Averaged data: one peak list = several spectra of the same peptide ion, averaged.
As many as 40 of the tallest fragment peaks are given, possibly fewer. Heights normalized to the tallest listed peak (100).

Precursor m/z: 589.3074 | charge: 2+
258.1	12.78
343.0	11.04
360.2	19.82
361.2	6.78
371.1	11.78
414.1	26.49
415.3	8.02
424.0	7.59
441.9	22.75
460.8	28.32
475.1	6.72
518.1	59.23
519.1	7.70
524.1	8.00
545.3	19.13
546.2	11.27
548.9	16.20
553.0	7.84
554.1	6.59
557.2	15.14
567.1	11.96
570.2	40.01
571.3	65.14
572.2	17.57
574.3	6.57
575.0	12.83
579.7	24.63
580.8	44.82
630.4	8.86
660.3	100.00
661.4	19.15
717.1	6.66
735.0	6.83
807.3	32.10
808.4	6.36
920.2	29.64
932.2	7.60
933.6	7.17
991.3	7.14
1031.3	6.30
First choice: WALM[Oxidation]PPGYVK
Match confidence: confident, 99%
Formula: C57H84N12O13S; Source protein: Glycylpeptide N-tetradecanoyltransferase (nmt1, O43010); Taxon: Schizosaccharomyces pombe; Order not shown by the fragments: P5-Y8
Fragment annotation:
258.1	12.78 b2
343.0	11.04 a3
360.2	19.82 ?
361.2	6.78 ?
371.1	11.78 b3
414.1	26.49 ?
415.3	8.02 ?
424.0	7.59 ?
441.9	22.75 ?
460.8	28.32 y8++
475.1	6.72 ?
518.1	59.23 b4
519.1	7.70 b4 iso1
524.1	8.00 ?
545.3	19.13 ?
546.2	11.27 ?
548.9	16.20 ?
553.0	7.84 ?
554.1	6.59 ?
557.2	15.14 ?
567.1	11.96 ?
570.2	40.01 ?
571.3	65.14 ?
572.2	17.57 ?
574.3	6.57 ?
575.0	12.83 ?
579.7	24.63 ?
580.8	44.82 ?
630.4	8.86 ?
660.3	100.00 y6
661.4	19.15 y6 iso1
717.1	6.66 ?
735.0	6.83 ?
807.3	32.10 y7
808.4	6.36 y7 iso1
920.2	29.64 ?
932.2	7.60 b8
933.6	7.17 ?
991.3	7.14 y9
1031.3	6.30 b9

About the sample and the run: This one is from Schizosaccharomyces pombe. Fragmentation mode: CID. Expect fragment mass errors of up to 0.5 m/z.